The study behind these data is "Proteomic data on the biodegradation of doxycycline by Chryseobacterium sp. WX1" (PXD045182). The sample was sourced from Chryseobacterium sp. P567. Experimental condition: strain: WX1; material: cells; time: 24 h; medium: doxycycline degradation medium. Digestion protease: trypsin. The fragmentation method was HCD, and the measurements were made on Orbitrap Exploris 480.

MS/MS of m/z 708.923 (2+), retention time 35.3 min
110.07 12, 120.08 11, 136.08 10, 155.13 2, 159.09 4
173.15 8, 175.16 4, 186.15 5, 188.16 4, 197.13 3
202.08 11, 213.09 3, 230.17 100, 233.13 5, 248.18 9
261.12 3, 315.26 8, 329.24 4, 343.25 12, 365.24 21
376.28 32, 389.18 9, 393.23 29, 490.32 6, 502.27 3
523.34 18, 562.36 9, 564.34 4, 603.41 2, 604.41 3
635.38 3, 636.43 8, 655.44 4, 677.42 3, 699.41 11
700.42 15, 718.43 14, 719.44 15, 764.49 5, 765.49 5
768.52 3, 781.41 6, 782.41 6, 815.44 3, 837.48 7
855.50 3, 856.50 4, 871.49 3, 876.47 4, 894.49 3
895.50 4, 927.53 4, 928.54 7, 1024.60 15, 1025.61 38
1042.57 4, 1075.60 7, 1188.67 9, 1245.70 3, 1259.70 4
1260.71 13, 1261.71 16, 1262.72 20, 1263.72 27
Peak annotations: [(110.07, "imm(H)"), (120.08, "imm(F)"), (159.09, "imm(W)"), (230.17, "whole tag"), (315.26, "a1"), (343.25, "b1"), (376.28, "y1"), (490.32, "b2"), (562.36, "y2"), (603.41, "b3"), (699.41, "y3"), (718.43, "b4"), (837.48, "b5-H2O"), (855.50, "b5"), (927.53, "y5")]
Potential peptides: {"(tmt)-IFLN(deam)HWK(tmt)": 0.99}
Modified residues: a TMT 6/10/11-plex tag on the N-terminus, deamidation on N4 and a TMT 6/10/11-plex tag on K7 | Chemical formula: C64[13C]8H107N13[15N]2O14 | Monoisotopic mass: 1415.8331 Da | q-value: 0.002 | Precursor neutral mass: 1415.831 Da